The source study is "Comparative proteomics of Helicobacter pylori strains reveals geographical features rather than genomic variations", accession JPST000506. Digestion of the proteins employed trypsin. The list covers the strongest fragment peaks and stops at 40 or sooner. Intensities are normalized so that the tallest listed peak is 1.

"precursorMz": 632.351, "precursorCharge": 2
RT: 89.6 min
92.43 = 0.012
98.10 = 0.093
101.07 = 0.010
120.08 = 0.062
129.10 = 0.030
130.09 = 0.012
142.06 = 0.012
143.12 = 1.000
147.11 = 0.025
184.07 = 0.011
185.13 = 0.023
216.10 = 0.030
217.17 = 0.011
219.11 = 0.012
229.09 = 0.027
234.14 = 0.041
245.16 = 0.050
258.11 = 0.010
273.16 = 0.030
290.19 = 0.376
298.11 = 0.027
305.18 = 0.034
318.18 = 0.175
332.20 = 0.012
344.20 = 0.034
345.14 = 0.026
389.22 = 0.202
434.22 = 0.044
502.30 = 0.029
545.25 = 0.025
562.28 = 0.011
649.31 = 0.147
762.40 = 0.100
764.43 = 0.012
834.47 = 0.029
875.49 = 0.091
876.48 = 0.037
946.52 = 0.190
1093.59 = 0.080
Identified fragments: 147.11 (y1 +K), 234.14 (y2 +S), 305.18 (y3 +A), 434.22 (y4 +E), 562.28 (y5 +Q), 649.31 (y6 +S), 762.40 (y7 +I), 875.49 (y8 +L), 946.52 (y9 +A), 1093.59 (y10 +F), 318.18 (b2 +[Carbamidomethyl]-IF), 389.22 (b3 +A), 502.30 (b4 +L), 129.10 (y1-H2O), 130.09 (y1-NH3), 545.25 (y5-NH3), 143.12 (a1), 290.19 (a2), 185.13 (AL internal), 216.10 (SQ internal), 219.11 (FA internal), 258.11 (QE internal), 332.20 (FAL internal), 345.14 (SQE internal), 101.07 (immonium Q), 120.08 (immonium F)
Top hit: [Carbamidomethyl]-IFALISQEASK
Certainty: 0.85
Also possible: something unlisted (prob. 0.15)
PTMs: carbamidomethylation on the N-terminus | Molecular formula: C57H94N14O18 | Explained intensity: 88% | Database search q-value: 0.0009 | Source protein: Cytotoxin associated protein A (cagA, A0A286P190) | Taxon: Helicobacter pylori | Precursor neutral mass: 1262.687 Da | Order not fixed by the main ion series: none